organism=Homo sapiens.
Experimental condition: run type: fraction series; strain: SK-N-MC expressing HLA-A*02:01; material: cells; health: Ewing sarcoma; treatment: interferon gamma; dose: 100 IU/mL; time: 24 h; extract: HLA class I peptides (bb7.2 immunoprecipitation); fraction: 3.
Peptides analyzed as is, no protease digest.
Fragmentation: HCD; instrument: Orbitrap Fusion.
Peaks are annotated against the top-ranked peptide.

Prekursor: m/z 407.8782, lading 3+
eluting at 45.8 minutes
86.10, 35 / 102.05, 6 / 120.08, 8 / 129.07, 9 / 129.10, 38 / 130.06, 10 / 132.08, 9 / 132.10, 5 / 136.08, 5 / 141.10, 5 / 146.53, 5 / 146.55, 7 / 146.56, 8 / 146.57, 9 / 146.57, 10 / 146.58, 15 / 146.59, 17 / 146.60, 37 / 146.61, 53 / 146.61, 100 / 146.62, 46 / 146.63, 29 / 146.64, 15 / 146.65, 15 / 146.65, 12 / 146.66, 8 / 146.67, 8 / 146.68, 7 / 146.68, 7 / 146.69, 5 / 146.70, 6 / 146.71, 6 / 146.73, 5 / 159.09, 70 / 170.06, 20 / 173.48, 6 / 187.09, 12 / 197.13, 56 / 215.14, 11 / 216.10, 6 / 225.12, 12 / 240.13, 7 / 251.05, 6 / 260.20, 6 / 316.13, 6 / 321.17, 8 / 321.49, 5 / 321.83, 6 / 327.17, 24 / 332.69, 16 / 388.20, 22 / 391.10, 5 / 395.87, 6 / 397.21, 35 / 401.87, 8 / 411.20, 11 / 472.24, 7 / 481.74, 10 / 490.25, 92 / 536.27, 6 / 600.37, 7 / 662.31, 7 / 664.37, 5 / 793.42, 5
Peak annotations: 132.10 is y1+ +L | 260.20 is y2+ +K | 536.27 is y4+ +EM(+15.99) | 664.37 is y5+ +K | 332.69 is y5++ | 793.42 is y6+ +E | 397.21 is y6++ | 490.25 is y7++ +W | 327.17 is y7+++ | 600.37 is y5-CH4SO+ | 388.20 is y6-H2O++ | 481.74 is y7-NH3++ | 225.12 is b2-H2O+ | 411.20 is b3-H2O+ | 102.05 is a1+ | 215.14 is a2+ | 401.87 is precursor-H2O+++ | 86.10 is immonium L/I | 159.09 is immonium W
Interpretation: ELWEKEM(+15.99)KL
Est. probability: 0.99
Next best: nothing close
Modifications: oxidation on M7
Molecular formula: C55H88N12O17S
Mass error: +1.4 ppm
Matched intensity: 36%
Taxon: Homo sapiens
Residues whose order the peaks leave open: E1-L2, E6-M7